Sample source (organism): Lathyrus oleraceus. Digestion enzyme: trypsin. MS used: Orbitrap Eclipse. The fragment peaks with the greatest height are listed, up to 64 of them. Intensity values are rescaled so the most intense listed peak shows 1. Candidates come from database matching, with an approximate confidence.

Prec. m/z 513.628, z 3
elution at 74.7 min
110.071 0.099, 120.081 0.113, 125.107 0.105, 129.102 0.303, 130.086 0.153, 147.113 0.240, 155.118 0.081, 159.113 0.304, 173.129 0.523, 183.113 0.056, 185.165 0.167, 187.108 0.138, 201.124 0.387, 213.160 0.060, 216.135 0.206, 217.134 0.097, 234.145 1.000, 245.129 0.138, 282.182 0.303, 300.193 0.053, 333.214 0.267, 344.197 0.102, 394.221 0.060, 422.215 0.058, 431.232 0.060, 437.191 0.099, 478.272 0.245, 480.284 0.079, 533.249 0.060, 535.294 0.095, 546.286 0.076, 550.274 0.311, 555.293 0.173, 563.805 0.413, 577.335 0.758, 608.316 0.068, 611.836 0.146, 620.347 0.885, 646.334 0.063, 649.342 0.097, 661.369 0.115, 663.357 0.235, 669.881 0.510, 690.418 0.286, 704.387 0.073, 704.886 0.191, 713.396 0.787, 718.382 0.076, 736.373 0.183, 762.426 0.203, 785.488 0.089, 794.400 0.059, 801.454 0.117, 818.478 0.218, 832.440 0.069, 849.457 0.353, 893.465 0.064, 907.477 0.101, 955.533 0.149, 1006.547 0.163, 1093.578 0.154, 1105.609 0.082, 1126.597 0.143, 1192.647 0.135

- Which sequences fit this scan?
  LSVLGNHQLPFVSK, near certain, 99%

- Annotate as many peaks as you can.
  [(234.145, "y2"), (620.347, "y11++"), (713.396, "y13++"), (577.335, "y5"), (173.129, "a2"), (669.881, "y12++"), (563.805, "y10++"), (201.124, "b2"), (849.457, "b8"), (159.113, "int(SV-CO)"), (129.102, "y1-H2O"), (282.182, "b3-H2O"), (690.418, "y6"), (333.214, "y3"), (478.272, "y8++"), (147.113, "y1"), (818.478, "y7"), (216.135, "y2-H2O"), (704.886, "y13-NH3++"), (555.293, "y10-NH3++"), (185.165, "int(VL-CO)"), (130.086, "y1-NH3"), (955.533, "y8"), (611.836, "y11-NH3++"), (1126.597, "y10"), (245.129, "int(PF)"), (187.108, "int(SV)"), (801.454, "y7-NH3"), (661.369, "y12-NH3++"), (120.081, "imm. F"), (344.197, "int(PFV)"), (110.071, "imm. H"), (437.191, "int(GNHQ)"), (217.134, "int(PF-CO)"), (535.294, "y9++"), (480.284, "y4"), (704.387, "y13-H2O++"), (832.440, "b8-NH3"), (213.160, "int(VL)"), (431.232, "int(PFVS)"), (422.215, "int(LGNH)"), (183.113, "b2-H2O"), (300.193, "b3")]

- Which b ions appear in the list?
  b2, b3 and b8.

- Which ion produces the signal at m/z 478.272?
  The peak at m/z 478.272 is the ion y8++, which here means the last 8 residues (HQLPFVSK), charge 2+.

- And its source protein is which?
  Uncharacterized protein (KIW84_050406, A0A9D5AC14, Pisum sativum), residues 257 to 270.

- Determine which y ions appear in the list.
  y1, y2, y3, y4, y5, y6, y7, y8, y9, y10, y11, y12 and y13.